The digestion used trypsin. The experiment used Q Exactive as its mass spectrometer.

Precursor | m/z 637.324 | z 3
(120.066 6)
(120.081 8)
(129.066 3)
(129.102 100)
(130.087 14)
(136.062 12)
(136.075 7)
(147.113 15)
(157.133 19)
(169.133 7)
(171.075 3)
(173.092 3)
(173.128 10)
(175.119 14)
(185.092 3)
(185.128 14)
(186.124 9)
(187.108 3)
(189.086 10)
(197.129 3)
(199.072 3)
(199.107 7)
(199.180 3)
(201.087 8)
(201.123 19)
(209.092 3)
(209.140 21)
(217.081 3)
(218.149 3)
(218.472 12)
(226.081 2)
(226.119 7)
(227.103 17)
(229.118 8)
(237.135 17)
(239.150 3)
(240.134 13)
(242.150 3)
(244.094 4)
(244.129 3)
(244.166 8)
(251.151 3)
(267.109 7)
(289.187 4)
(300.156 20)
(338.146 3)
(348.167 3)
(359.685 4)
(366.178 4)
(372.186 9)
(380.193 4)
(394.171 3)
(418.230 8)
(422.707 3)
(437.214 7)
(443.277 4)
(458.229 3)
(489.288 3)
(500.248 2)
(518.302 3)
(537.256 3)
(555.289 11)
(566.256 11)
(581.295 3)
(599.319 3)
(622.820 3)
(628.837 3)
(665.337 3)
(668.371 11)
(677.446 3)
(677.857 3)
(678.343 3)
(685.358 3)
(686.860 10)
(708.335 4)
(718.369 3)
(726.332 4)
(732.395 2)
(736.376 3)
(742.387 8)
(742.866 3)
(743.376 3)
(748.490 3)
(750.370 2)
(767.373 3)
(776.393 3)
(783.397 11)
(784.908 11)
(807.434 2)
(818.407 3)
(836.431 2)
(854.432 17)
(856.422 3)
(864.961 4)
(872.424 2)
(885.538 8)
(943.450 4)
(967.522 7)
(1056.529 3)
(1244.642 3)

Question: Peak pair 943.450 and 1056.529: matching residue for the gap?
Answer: The gap equals 113.079 and corresponds to leucine or isoleucine (L/I), which has a residue mass of 113.084.

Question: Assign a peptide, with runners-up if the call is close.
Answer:
* AGKKNEDEALADLHEAAK (prob. 99%)

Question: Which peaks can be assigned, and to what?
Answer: 147.113 -> y1, 218.149 -> y2, 289.187 -> y3, 418.230 -> y4, 555.289 -> y5, 668.371 -> y6, 783.397 -> y7, 854.432 -> y8, 967.522 -> y9, 129.066 -> b2, 743.376 -> b7, 372.186 -> b7 2+, 943.450 -> b9, 1056.529 -> b10, 678.343 -> b13 2+, 129.102 -> y1-H2O, 130.087 -> y1-NH3, 201.123 -> y2-NH3, 836.431 -> y8-H2O, 818.407 -> y15-H2O 2+, 239.150 -> b3-H2O, 240.134 -> b3-NH3, 120.081 -> b3-H2O 2+, 726.332 -> b7-NH3, 300.156 -> int. LAD, 338.146 -> int. HEA, 366.178 -> int. DLH, 380.193 -> int. LHE, 437.214 -> int. ADLH

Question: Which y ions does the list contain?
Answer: y1, y2, y3, y4, y5, y6, y7, y8 and y9.